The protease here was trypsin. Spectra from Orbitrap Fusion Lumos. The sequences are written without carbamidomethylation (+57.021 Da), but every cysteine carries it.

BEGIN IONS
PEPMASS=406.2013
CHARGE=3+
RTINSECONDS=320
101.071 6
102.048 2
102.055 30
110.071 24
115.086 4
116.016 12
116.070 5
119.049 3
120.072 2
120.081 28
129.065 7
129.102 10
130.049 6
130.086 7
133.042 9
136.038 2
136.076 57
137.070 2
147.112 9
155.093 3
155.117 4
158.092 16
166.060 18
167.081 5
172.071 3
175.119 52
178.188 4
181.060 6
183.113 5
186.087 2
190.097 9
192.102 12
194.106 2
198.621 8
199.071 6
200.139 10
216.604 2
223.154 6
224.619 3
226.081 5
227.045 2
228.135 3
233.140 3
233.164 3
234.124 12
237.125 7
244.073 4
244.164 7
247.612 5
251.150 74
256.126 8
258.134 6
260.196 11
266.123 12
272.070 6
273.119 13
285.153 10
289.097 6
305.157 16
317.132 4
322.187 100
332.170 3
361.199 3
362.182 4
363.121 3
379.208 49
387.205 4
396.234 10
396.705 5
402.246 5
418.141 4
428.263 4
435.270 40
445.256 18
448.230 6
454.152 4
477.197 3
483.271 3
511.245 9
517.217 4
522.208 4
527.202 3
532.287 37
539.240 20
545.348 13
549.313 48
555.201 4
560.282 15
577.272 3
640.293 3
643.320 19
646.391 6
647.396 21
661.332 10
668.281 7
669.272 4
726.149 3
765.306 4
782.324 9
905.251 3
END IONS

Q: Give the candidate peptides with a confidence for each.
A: IHQCENIFR
Conf.: 99%
Other candidates: none close

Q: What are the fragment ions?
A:
101.071,immonium Q
102.055,immonium E
110.071,immonium H
120.081,immonium F
133.042,immonium C(cam)
158.092,y(1)-NH3
175.119,y(1)
200.139,internal NI-CO
223.154,a(2)
228.135,internal NI
233.140,b(2)-H2O
251.150,b(2)
266.123,internal HQ
289.097,internal QC
305.157,y(2)-NH3
322.187,y(2)
361.199,b(3)-H2O
362.182,b(3)-NH3
379.208,b(3)
418.141,internal QCE
435.270,y(3)
511.245,a(4)
522.208,b(4)-NH3
532.287,y(4)-NH3
539.240,b(4)
549.313,y(4)
555.201,internal HQCE
661.332,y(5)-NH3
668.281,b(5)
782.324,b(6)

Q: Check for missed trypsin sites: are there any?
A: Zero.

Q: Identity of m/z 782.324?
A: Assignment for m/z 782.324: b(6), i.e. the first 6 residues (IHQCEN), charge 1+.